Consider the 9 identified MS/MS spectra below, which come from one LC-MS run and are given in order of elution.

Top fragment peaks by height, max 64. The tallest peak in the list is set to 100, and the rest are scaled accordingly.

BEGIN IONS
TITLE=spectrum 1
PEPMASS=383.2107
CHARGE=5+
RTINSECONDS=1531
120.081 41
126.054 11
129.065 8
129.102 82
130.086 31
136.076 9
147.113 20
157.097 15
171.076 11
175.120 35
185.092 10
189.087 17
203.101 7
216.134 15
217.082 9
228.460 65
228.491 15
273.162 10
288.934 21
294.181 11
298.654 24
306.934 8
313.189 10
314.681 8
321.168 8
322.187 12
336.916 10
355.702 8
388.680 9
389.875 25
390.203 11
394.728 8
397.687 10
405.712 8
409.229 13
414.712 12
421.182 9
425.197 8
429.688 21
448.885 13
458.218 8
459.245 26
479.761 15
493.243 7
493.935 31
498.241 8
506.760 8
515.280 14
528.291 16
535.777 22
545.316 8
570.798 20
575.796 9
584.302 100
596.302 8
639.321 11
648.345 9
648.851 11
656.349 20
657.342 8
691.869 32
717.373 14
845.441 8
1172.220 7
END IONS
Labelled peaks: 129.10: y1-H2O, 130.09: y1-NH3, 136.08: Y immonium, 147.11: y1, 414.71: y6-NH3^2, 479.76: y7^2, 506.76: y8-NH3^2, 515.28: y8^2, 528.29: b5, 570.80: y9-NH3^2, 639.32: b6-NH3, 656.35: b6, 717.37: y5, 845.44: y6
Sequence: QRVSGQVQALQNHYRK, fairly confident
Calculated mass: 1911.0187 Da; Stretches of unproven order: Q1-G5, V7-Q8, N12-R15

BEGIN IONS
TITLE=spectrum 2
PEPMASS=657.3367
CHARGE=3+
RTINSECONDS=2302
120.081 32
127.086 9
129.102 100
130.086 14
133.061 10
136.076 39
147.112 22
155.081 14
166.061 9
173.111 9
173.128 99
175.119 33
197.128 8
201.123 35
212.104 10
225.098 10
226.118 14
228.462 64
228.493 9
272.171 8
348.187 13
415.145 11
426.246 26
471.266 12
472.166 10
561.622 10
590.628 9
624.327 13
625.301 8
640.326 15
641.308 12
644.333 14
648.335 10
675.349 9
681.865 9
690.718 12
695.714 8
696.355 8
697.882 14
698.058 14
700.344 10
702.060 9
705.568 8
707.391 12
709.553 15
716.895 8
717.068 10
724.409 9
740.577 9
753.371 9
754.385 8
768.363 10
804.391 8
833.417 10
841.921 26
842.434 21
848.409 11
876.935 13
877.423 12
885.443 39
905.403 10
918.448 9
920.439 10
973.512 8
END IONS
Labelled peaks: 129.10: y1-H2O, 130.09: y1-NH3, 136.08: Y immonium, 147.11: y1, 173.13: a2, 201.12: b2, 348.19: y3, 561.62: y14^3, 590.63: y15^3, 624.33: y5, 753.37: y6, 833.42: y14-NH3^2, 841.92: y14^2, 876.94: y15-NH3^2, 885.44: y15^2
Sequence: SLSPQDRAAYKEYISNK, fairly confident
Calculated mass: 1968.9905 Da; Stretches of unproven order: S1-L2, P4-K11, Y13-I14, S15-N16

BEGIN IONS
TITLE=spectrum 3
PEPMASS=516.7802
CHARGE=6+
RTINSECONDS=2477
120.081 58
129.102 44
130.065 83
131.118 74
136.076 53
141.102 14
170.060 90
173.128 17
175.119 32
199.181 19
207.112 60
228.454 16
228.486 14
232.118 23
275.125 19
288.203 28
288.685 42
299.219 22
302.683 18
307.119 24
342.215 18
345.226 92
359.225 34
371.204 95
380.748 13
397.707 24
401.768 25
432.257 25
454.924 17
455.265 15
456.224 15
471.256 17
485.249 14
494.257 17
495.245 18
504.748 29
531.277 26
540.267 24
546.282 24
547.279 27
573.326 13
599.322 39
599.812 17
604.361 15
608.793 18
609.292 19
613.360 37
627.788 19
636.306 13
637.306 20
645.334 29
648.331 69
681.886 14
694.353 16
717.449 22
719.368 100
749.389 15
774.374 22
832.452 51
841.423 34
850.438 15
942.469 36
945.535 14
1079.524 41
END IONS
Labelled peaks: 120.08: b2-NH3^2, 175.12: y1, 371.20: b3, 456.22: y7^2, 504.75: y8^2, 645.33: y5, 774.37: y6, 832.45: b7-H2O
Sequence: VRDPREPKPNPPVLHIIEPHEVEQNR, fairly confident
Calculated mass: 3094.6424 Da; Stretches of unproven order: V1-D3, P4-E18, V22-N25
Likely interfering peptide: HGKAPILIATDVASR/3 at m/z 516.97, with 432.26: y4, 604.36: b6, 648.33: y6, 719.37: y7, 945.54: y9

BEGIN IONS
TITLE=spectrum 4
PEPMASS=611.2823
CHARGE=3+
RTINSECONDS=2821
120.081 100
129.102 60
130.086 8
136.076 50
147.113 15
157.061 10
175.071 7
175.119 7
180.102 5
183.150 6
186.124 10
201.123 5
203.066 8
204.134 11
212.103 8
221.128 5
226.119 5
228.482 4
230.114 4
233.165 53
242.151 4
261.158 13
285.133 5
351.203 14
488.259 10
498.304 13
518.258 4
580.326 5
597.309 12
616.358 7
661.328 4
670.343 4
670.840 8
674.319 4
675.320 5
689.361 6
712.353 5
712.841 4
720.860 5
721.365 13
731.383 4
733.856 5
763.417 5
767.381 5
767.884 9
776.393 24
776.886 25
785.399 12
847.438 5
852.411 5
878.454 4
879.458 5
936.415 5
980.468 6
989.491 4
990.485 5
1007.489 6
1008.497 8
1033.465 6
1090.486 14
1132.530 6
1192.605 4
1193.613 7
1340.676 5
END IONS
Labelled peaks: 129.10: y1-H2O, 130.09: y1-NH3, 136.08: Y immonium, 147.11: y1, 175.07: a2, 203.07: b2, 261.16: y2, 733.86: y13^2, 852.41: y7, 980.47: y8
Sequence: SDYSEAAKQYDEALNK, fairly confident
Calculated mass: 1830.8272 Da; Stretches of unproven order: S1-D2, S4-K8, Y10-L14

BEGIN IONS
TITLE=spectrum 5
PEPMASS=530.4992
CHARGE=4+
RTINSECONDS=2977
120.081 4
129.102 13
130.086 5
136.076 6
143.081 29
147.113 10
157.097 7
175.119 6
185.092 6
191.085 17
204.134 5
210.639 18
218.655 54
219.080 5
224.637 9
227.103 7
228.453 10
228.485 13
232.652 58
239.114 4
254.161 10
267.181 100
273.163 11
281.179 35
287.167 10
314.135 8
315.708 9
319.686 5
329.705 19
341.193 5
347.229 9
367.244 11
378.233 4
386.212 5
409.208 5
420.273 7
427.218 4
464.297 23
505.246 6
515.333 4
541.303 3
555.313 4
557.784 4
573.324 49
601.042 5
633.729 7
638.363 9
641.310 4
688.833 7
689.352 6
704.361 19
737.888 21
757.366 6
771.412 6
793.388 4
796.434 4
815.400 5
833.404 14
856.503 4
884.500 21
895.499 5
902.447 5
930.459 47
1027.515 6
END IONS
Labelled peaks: 129.10: y1-H2O, 130.09: y1-NH3, 136.08: Y immonium, 147.11: y1, 191.09: a2, 204.13: y2, 219.08: b2, 319.69: y6^2, 341.19: y3, 541.30: y5, 638.36: y6, 793.39: y15^2, 796.43: y8, 895.50: y9
Sequence: SMPSMGYMTHTVSAPSLHGK, fairly confident
Calculated mass: 2117.9697 Da; Stretches of unproven order: S1-M2, P3-M5, G6-T11, S13-A14, S16-L17
Likely interfering peptide: LPRPPPPEMPESLK/3 at m/z 529.96, with 347.23: y3, 367.24: b3, 464.30: b4, 573.32: y5, 704.36: y6, 833.40: y7, 884.50: b8, 930.46: y8, 1027.52: y9

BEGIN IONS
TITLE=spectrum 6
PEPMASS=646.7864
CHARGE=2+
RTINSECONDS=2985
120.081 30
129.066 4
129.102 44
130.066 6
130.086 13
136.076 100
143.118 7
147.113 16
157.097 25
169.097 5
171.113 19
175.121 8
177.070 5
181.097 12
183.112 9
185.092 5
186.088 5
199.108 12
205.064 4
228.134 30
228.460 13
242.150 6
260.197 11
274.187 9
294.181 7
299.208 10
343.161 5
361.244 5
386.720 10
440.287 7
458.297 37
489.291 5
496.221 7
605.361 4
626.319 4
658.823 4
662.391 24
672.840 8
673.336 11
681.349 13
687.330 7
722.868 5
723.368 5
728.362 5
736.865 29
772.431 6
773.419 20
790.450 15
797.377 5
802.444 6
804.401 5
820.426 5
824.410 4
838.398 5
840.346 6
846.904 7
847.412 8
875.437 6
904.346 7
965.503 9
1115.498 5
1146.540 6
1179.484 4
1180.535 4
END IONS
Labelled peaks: 120.08: F immonium, 129.10: y1-H2O, 130.09: y1-NH3, 136.08: Y immonium, 143.12: a2, 147.11: y1, 171.11: b2, 242.15: b3, 904.35: y8, 1179.48: y11
Sequence: IGAFGYM(ox)ECSAK, fairly confident
Calculated mass: 1291.5577 Da; Stretches of unproven order: G5-A11
Likely interfering peptide: VGAVDADKHHSLGGQYGVQGFPTIK/4 at m/z 646.08, with 157.10: b2, 228.13: b3, 260.20: y2, 361.24: y3, 458.30: y4, 605.36: y5, 662.39: y6, 790.45: y7

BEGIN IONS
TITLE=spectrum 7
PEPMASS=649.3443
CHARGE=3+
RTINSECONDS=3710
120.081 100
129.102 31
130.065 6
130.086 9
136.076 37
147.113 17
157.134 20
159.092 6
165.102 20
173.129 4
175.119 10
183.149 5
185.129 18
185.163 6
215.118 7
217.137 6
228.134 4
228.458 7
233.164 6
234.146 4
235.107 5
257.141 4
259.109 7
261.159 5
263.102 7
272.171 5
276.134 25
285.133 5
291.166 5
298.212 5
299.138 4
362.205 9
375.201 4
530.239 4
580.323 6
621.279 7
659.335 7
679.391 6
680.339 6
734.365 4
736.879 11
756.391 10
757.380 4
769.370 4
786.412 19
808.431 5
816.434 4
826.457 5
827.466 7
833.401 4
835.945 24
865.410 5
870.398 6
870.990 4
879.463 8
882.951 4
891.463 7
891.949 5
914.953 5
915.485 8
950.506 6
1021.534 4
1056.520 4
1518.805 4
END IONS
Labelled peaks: 120.08: F immonium, 129.10: y1-H2O, 130.09: y1-NH3, 147.11: y1, 228.13: internal QV, 234.15: y2, 259.11: b2-NH3, 276.13: b2, 291.17: y3, 362.21: y4, 375.20: b3, 659.34: y7, 680.34: y13^2, 736.88: y14^2, 756.39: y8, 786.41: y15^2, 835.95: y16^2, 891.46: b17-H2O^2, 891.95: b17-NH3^2
Sequence: FQVVINGREFPPAEAGSK, confident
Calculated mass: 1945.0058 Da; Stretches of unproven order: F1-Q2, N6-F10, P12-E14
Likely interfering peptide: LAIALGDAVNHPTPMAAAANEVYKR/4 at m/z 649.09, with 175.12: y1, 185.13: b2, 298.21: b3, 808.43: y6, 879.46: y7, 950.51: y8

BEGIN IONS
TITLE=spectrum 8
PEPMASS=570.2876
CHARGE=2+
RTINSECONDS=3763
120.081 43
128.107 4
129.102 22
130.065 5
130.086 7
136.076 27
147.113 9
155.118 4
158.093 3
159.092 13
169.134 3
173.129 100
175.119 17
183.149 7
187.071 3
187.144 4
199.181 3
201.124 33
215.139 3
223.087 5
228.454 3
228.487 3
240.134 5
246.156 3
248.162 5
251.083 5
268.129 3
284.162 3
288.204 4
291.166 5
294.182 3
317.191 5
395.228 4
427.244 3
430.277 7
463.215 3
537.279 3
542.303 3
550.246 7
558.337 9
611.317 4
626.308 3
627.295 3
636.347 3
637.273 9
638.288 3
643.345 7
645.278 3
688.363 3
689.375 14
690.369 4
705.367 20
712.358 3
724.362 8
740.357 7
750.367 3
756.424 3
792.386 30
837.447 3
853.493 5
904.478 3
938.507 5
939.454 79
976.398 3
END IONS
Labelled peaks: 120.08: F immonium, 158.09: y1-NH3, 173.13: a2, 175.12: y1, 201.12: b2, 246.16: y2, 251.08: internal FC, 317.19: y3, 430.28: y4, 558.34: y5, 689.38: y6, 792.39: y7, 939.45: y8
Sequence: TVFCMQLAAR, confident
Calculated mass: 1138.5627 Da; Stretches of unproven order: T1-V2

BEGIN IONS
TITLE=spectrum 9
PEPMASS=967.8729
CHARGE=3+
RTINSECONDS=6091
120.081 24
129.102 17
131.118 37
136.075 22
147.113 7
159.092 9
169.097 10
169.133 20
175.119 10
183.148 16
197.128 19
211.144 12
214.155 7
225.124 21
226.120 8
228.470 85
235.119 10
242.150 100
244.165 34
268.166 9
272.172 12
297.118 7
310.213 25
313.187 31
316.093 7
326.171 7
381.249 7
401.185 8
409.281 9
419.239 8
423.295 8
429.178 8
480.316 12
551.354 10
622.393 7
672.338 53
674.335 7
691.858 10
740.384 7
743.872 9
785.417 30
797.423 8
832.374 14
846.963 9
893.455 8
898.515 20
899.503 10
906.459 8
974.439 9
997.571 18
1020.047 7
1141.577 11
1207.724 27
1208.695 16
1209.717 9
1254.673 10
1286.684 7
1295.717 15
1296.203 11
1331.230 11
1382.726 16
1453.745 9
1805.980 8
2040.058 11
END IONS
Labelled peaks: 120.08: F immonium, 129.10: y1-H2O, 147.11: y1, 214.16: a2, 225.12: b2-NH3, 242.15: b2, 244.17: y2, 268.17: internal APV, 310.21: internal PVL, 313.19: b3, 326.17: internal DPI, 381.25: internal APVL, 409.28: internal PVLV, 423.30: internal PIVL, 429.18: internal LPCD, 480.32: internal PVLVA, 551.35: internal PVLVAA, 622.39: b6, 672.34: y6, 785.42: y7, 898.52: y8, 997.57: y9, 1020.05: y18^2, 1207.72: y11, 1286.68: y24-NH3^2
Sequence: LQAPVLVAAPHSTFFDPIVLLPCDLPK, fairly confident
Calculated mass: 2900.5874 Da; Stretches of unproven order: L1-Q2, P4-L6, V7-A9, P10-D16, P17-I18, P22-L25

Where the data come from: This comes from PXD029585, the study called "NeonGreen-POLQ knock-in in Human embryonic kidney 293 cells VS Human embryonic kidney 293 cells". The sample under study is from Homo sapiens. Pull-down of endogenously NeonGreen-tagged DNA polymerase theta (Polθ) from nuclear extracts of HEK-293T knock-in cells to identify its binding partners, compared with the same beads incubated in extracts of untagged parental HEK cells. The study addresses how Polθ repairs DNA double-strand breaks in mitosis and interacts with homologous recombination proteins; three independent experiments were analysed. Digestion of the proteins employed trypsin. Note that the data were acquired on Orbitrap Exploris 480 with HCD fragmentation.